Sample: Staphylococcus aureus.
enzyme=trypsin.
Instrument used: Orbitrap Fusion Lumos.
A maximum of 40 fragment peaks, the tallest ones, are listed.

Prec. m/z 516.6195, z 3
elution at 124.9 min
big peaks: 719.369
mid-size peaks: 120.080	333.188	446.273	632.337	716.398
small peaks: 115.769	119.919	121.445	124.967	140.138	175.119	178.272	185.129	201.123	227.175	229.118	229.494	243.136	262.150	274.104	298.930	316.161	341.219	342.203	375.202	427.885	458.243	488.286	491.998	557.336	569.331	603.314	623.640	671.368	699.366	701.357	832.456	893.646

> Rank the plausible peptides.
VELLNFISDAIASR
Posterior probability: 99%

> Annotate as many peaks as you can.
y7 at 719.369 | y3 at 333.188 | y4 at 446.273 | y6 at 632.337 | b6 at 716.398 | F immonium at 120.080 | b5 at 569.331 | b2 at 229.118 | b3 at 342.203 | a2 at 201.123 | y1 at 175.119 | b6-NH3 at 699.366 | y7-H2O at 701.357 | y8 at 832.456 | int(LLN) at 341.219 | int(LLNF) at 488.286 | int(SDA) at 274.104 | y3-NH3 at 316.161 | y2 at 262.150 | int(LNF) at 375.202 | int(EL) at 243.136 | int(AI) at 185.129 | int(LL) at 227.175

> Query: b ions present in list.
b2, b3, b5 and b6.

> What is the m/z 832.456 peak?
That's y8 at m/z 832.456, in other words the last 8 residues (ISDAIASR), charge 1+.